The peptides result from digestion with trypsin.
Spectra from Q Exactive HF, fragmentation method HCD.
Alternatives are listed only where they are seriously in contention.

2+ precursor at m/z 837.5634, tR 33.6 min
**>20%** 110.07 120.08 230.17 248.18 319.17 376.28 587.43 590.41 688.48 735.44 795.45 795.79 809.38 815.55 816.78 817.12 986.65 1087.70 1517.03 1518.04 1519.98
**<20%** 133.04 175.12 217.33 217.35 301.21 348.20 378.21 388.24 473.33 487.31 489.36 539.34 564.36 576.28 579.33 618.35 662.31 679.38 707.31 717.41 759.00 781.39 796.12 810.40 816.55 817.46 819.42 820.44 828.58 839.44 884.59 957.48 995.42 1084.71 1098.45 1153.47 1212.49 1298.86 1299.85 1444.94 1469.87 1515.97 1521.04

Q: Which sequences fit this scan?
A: [TMT6plex]-K[TMT6plex]TPVTVTLK[TMT6plex] (99%)

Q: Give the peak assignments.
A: cleaved tag = 230.17, y1 = 376.28, b1 = 587.43, y7 = 986.65, b2 = 688.48, y3 = 590.41, y8 = 1087.70, y2 = 489.36, b8 = 1298.86, b6 = 1084.71, b4 = 884.59

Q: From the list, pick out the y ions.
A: y1, y2, y3, y7 and y8.

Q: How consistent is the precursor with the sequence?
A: By calculation the m/z is 837.5603, which means an error of +3.7 ppm.